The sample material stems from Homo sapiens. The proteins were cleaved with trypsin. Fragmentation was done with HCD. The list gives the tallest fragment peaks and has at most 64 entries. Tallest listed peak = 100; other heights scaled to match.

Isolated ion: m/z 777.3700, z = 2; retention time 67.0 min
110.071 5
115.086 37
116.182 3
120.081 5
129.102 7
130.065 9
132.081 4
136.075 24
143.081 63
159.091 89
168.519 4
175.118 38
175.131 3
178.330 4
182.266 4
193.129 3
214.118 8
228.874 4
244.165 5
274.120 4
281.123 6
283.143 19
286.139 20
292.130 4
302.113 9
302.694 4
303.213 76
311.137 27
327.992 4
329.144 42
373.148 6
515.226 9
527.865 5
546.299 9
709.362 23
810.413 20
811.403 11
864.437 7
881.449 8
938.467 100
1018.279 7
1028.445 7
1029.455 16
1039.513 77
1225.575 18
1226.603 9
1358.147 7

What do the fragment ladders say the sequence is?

Precursor m/z = 777.3700, charge = 2+, neutral mass = 1552.725 Da.

The y-ion series, read from the C-terminus, with a start of 19.018 (water plus a proton):
y1 175.118: +156.100 = R
y2 303.213: +128.095 = K
y4 546.299: +243.086 = a gap (could be D + Q, or E + N, or G + W, in either order)
y5 709.362: +163.063 = Y
y6 810.413: +101.051 = T
y7 881.449: +71.036 = A
y8 938.467: +57.018 = G
y9 1039.513: +101.046 = T
Final y -> MH+: 514.22 = an open gap

From a start of one proton (1.007), the b ions read from the N-terminal end:
b? 143.081: +142.074 = a mass that would fit A + A
b? 214.118: +71.037 = A
b? 329.144: +115.026 = D
b? 515.226: +186.082 = W

These singly charged ions give only part of the sequence: <gap 142.074>ADWTGATY<gap 243.086>KR.

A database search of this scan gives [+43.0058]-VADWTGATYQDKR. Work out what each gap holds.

Gap 142.074 -> [+43.0058]-V (142.074)
Gap 243.086 -> QD (243.086)
Calculated mass 1552.727 Da; observed 1552.725 Da.

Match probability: 0.99
Peak labels: 115.086 a1, 136.075 Imm-Y, 143.081 b1, 159.091 Imm-W, 175.118 y1, 214.118 b2, 274.120 internal DW-CO, 292.130 internal YQ, 302.113 internal DW, 303.213 y2, 311.137 b3-H2O, 329.144 b3, 373.148 internal ADW, 515.226 b4, 546.299 y4, 709.362 y5, 810.413 y6, 881.449 y7, 938.467 y8, 1039.513 y9